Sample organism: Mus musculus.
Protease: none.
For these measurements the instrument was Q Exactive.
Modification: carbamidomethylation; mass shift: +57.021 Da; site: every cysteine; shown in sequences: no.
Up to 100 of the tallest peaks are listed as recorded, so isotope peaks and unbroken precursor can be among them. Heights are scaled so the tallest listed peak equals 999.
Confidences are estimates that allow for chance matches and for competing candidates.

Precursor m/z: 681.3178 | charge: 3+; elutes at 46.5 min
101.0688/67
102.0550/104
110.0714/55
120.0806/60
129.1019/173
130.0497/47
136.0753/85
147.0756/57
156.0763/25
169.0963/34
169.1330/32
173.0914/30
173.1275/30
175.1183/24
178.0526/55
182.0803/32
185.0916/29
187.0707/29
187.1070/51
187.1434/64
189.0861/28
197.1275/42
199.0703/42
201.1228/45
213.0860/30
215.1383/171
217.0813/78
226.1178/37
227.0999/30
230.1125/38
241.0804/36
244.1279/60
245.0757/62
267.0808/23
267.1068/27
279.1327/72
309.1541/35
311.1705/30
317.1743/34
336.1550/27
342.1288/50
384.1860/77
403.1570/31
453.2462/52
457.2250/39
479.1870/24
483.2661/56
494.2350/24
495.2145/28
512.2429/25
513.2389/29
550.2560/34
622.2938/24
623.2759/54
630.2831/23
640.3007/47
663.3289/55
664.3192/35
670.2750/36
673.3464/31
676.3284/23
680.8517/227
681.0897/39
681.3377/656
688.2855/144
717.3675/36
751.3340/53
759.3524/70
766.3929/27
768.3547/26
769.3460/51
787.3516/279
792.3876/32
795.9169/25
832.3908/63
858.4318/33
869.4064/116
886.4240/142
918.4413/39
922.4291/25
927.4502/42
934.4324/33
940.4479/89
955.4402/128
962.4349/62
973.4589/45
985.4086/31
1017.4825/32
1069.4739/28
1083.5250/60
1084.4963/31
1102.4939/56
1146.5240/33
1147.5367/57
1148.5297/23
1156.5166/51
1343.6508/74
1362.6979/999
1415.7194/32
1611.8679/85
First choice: ETRDGEVVSEATQQQHEV (confidence 0.99)
Chemical formula: C82H132N26O35
Mass error: -1.6 ppm
Cleavages seen: 10 of 17
Source protein: Desmin (Des, P31001)
Organism: Mus musculus
Neutral mass: 2040.932 Da
Order not shown by the fragments: E1-E6, H16-V18
What each peak is: 101.0688 (Q immonium) | 102.0550 (a1) | 110.0714 (H immonium) | 213.0860 (b2-H2O) | 384.1860 (y3) | 494.2350 (y4-H2O) | 495.2145 (y4-NH3) | 512.2429 (y4) | 622.2938 (y5-H2O) | 623.2759 (y5-NH3) | 640.3007 (y5) | 670.2750 (b6-H2O) | 688.2855 (b6) | 751.3340 (y6-NH3) | 768.3547 (y6) | 769.3460 (b7-H2O) | 787.3516 (b7) | 858.4318 (a8) | 869.4064 (y7) | 886.4240 (b8) | 922.4291 (y8-H2O) | 940.4479 (y8) | 955.4402 (b9-H2O) | 973.4589 (b9) | 1102.4939 (b10) | 1156.5166 (y10)